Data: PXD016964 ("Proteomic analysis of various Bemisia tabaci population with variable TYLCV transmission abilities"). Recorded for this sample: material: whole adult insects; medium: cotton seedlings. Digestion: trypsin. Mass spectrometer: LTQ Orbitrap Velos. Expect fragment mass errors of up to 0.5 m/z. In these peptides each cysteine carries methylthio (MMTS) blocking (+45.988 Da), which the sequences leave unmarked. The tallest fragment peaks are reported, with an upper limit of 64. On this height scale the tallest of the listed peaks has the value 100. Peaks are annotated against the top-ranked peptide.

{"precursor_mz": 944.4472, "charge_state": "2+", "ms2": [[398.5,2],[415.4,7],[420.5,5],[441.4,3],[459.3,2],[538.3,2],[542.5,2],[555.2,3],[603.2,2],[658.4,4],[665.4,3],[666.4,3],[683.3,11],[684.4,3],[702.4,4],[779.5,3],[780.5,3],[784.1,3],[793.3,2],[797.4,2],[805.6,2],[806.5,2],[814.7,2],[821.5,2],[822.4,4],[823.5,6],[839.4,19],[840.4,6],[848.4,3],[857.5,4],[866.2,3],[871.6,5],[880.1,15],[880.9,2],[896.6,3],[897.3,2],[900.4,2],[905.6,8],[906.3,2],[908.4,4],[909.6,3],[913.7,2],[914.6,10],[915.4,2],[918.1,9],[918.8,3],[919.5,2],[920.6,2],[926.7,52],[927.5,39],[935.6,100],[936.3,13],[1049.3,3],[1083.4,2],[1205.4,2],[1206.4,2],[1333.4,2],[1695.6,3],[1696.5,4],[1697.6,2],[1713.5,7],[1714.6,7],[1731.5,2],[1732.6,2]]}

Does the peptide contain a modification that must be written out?
Negative.

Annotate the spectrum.
441.4 (y3); 555.2 (y4); 658.4 (b6-H2O); 665.4 (y5-H2O); 683.3 (y5); 684.4 (y5 iso1); 805.6 (b7); 821.5 (y6-H2O); 822.4 (y6-NH3); 823.5 (y13²⁺); 839.4 (y6); 840.4 (y6 iso1); 880.1 (y14²⁺); 906.3 (a8); 935.6 (prec-H2O²⁺); 1049.3 (b9); 1205.4 (b10); 1206.4 (b10 iso1); 1333.4 (b11)

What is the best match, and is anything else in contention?
ELSFQAEEDRKNHER - 0.99

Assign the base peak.
Peak m/z 935.6 -> prec-H2O²⁺: the whole peptide after loss of water.

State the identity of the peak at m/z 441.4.
What appears at m/z 441.4 is y3, namely the last 3 residues (HER), charge 1+.

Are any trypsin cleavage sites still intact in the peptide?
Total missed: 2 (after R10 and K11).